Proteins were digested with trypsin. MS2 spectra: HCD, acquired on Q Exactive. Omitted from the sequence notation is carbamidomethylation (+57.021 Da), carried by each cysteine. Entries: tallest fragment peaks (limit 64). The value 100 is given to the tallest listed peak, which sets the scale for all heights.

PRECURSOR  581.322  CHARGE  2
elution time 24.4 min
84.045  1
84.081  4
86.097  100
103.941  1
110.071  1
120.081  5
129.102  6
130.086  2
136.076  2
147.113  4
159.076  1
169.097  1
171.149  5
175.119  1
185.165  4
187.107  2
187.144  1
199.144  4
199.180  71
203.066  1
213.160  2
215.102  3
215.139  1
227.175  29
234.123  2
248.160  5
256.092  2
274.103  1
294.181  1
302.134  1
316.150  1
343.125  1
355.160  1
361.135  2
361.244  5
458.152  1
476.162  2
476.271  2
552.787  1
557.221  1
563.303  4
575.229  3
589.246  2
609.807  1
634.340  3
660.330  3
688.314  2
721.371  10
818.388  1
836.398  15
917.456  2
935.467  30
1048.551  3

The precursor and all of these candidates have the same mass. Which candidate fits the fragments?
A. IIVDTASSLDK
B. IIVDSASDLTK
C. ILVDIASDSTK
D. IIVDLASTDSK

IIVDSASDLTK, option B. Match counts for b and y ions: 6 for A, 11 for B, 7 for C and 6 for D.

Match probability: 99%
Peaks accounted for:
84.081: immonium K-NH3
86.097: immonium L/I
129.102: y1-H2O
130.086: y1-NH3
147.113: y1
159.076: int SA
185.165: int IV-CO
187.107: int VD-CO
187.144: int LT-CO
199.180: a2
203.066: int DS
213.160: int IV
215.102: int VD
215.139: int LT
227.175: b2
248.160: y2
256.092: int DSA-H2O
274.103: int DSA
302.134: int VDS
316.150: int SDL
361.135: int DSAS
361.244: y3
476.271: y4
563.303: y5
634.340: y6
721.371: y7
818.388: y8-H2O
836.398: y8
917.456: y9-H2O
935.467: y9
1048.551: y10